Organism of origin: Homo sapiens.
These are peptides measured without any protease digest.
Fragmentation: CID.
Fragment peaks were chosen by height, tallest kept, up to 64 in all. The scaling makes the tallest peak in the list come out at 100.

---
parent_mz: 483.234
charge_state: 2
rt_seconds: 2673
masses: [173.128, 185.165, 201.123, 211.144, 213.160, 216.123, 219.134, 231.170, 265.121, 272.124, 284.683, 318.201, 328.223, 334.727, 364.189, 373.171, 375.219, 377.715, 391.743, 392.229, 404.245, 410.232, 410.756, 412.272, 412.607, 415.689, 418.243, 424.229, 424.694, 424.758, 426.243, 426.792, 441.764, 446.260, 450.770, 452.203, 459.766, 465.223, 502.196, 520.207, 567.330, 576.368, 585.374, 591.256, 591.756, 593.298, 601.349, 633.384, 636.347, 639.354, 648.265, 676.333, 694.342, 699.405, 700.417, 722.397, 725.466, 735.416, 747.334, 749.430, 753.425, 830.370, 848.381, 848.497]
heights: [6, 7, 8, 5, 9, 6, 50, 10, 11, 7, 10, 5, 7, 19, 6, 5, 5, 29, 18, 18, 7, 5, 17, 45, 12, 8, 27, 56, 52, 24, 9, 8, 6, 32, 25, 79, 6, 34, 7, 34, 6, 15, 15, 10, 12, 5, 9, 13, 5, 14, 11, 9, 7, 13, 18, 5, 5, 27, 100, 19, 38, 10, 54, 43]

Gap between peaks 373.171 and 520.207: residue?
That is a gap of 147.036, so it matches methionine (M) with oxidation (residue mass 147.035).

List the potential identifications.
DGVTM[Oxidation]QVTV (99%)

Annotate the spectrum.
201.123 → y2-H2O
219.134 → y2
272.124 → b3
318.201 → y3
373.171 → b4
446.260 → y4
502.196 → b5-H2O
520.207 → b5
593.298 → y5
648.265 → b6
676.333 → y6-H2O
694.342 → y6
747.334 → b7
830.370 → b8-H2O
848.381 → b8